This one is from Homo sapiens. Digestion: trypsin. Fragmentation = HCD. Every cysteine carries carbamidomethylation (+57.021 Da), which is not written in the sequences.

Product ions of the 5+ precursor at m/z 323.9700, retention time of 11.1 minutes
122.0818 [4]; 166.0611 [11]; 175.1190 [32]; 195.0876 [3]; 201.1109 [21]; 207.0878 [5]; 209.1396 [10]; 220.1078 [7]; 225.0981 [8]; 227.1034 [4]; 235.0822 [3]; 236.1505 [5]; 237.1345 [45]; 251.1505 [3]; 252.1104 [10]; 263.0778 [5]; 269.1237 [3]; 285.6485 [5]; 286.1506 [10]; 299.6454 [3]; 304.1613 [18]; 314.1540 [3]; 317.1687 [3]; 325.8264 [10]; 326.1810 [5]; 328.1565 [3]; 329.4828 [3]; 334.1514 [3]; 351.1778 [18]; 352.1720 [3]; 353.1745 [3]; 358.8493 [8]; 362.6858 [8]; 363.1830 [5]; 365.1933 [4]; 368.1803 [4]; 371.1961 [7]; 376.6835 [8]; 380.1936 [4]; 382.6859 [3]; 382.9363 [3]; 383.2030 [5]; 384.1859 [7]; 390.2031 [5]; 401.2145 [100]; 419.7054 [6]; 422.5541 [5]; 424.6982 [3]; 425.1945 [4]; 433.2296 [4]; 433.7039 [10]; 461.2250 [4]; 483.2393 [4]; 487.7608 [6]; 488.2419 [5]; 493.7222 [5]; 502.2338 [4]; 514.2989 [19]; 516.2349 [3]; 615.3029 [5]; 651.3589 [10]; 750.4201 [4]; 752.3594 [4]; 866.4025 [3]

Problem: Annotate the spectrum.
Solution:
175.1190,y(1)
304.1613,y(2)
401.2145,y(3)
201.1109,y(3)(2+)
514.2989,y(4)
651.3589,y(5)
326.1810,y(5)(2+)
750.4201,y(6)
487.7608,y(8)(2+)
371.1961,y(9)(3+)
390.2031,y(10)(3+)
422.5541,y(11)(3+)
237.1345,b(2)
351.1778,b(3)
866.4025,b(8)
433.7039,b(8)(2+)
483.2393,b(9)(2+)
368.1803,b(10)(3+)
286.1506,y(2)-H2O
383.2030,y(3)-H2O
384.1859,y(3)-NH3
334.1514,b(3)-NH3
424.6982,b(8)-H2O(2+)
425.1945,b(8)-NH3(2+)
209.1396,a(2)
195.0876,int(GH)
207.0878,int(HS-H2O)
225.0981,int(HS)
227.1034,int(PE)
251.1505,int(HL)
252.1104,int(HN)
269.1237,int(NPG)
461.2250,int(HSHV)
516.2349,int(PGHSH)
615.3029,int(PGHSHV)

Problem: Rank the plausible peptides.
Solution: VHNPGHSHVHLPER
Confidence in the match: 0.99